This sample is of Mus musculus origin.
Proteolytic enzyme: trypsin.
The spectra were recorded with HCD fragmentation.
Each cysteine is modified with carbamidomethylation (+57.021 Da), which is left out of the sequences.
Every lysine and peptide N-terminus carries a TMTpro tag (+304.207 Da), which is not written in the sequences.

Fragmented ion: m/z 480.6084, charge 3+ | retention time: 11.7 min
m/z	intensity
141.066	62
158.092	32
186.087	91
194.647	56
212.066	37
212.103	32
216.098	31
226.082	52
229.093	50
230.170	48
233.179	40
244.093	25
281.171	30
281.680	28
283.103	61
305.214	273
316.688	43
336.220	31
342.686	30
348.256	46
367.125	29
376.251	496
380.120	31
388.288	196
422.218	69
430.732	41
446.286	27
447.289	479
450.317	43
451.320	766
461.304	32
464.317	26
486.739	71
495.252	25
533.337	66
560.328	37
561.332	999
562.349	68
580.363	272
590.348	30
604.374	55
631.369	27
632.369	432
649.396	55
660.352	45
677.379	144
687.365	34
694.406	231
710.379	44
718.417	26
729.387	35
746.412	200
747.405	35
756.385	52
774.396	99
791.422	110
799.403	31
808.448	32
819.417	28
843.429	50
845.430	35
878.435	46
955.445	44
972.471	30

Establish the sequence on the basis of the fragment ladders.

At charge 3+, a precursor m/z of 480.6084 gives a neutral mass of 1438.803 Da.

y series, C-terminal residue first, counted from water plus a proton (19.018):
y1 451.320: +432.302 = K(+304.21)
y2 580.363: +129.043 = E
y3 694.406: +114.043 = N
y4 808.448: +114.042 = N
From the last y ion to the whole peptide (MH+): 631.36 = a gap, not read here

Take a proton (1.007) as the start and read the b series from the N-terminus:
b1 376.251: +375.244 = A with the terminal +304.21
b2 447.289: +71.038 = A
b3 561.332: +114.043 = N
b4 632.369: +71.037 = A
b5 746.412: +114.043 = N
From the final b ion to the whole peptide (MH+ minus water): 675.39 = a gap, not read here

The matched peptide is AANANNEK, calculated mass 1438.803 Da.

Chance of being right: 99%
Explained peaks: y_1 451.320, y_2 580.363, y_3 694.406, y_4 808.448, b_1 376.251, b_2 447.289, b_3 561.332, b_4 632.369, b_5 746.412, y_2-H2O 562.349, y_2-H2O 2+ 281.680, y_3-NH3 677.379, y_4-NH3 791.422, b_5-NH3 729.387, b_6-NH3 843.429, b_7-NH3 972.471, a_1 348.256, a_3 533.337, a_4 604.374, a_5 718.417, internal AN-CO 158.092, internal AN 186.087, internal NE-CO 216.098, internal NE-H2O 226.082, internal NN 229.093, internal NE 244.093, cleaved tag 305.214